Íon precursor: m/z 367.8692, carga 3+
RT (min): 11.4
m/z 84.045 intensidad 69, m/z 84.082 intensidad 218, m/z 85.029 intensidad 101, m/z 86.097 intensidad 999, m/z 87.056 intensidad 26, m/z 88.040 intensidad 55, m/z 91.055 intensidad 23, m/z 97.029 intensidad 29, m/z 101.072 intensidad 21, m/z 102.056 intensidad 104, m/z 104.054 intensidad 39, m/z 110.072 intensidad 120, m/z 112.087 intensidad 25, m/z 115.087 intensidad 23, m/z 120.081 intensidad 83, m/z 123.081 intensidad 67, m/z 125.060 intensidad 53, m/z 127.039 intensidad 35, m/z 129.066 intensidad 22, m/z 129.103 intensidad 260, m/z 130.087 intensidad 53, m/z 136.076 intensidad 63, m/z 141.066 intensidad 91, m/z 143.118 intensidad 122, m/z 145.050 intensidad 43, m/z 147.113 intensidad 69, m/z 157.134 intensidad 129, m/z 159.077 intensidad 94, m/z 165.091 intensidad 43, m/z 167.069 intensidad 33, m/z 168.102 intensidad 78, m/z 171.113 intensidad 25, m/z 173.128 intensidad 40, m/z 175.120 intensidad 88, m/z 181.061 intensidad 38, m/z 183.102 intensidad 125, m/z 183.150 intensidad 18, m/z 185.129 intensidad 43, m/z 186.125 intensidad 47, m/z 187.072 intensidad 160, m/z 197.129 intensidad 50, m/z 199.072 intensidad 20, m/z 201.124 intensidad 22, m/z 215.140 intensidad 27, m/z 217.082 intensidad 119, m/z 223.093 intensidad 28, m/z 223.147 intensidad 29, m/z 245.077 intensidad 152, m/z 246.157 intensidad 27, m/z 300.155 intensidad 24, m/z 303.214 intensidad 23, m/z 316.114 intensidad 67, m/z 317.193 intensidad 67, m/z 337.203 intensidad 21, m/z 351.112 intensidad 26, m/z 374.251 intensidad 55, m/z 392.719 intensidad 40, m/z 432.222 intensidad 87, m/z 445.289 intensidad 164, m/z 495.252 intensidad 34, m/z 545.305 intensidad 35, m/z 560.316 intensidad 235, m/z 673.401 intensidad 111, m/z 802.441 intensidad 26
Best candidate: LADELDAARK - 99%
Mods: none | Calculated mass: 1100.5826 Da | Error: +2.9 ppm | Matched intensity: 54% | From protein: Putative Outer membrane protein, OmpA/MotB family (NITMOv2_0198, A0A0K2G6R5) | Order not shown by the fragments: L1-A2
Peaks accounted for:
ion	m/z
y1+	147.11
y2+	303.21
y3+	374.25
y4+	445.29
y4++	223.15
y5+	560.32
y6+	673.40
y6++	337.20
y7+	802.44
b2+	185.13
b3+	300.16
y1-H2O+	129.10
y1-NH3+	130.09
y7-H2O++	392.72
a2+	157.13
int(ADE)	316.11
imm E-H2O	84.05
imm K-NH3	84.08
imm L/I	86.10
imm D	88.04
imm E	102.06
imm R-NH3	112.09

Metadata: The sample was sourced from Nitrospira moscoviensis. Sample details: strain: M-1; genome: NZ_CP011801.1; material: cells; medium: NOB mineral salts medium with nitrite; setting: membrane bioreactor, steady state; extract: membrane protein fraction (DDM solubilised). The enzyme used for digestion was trypsin. Acquisition was done on Q Exactive.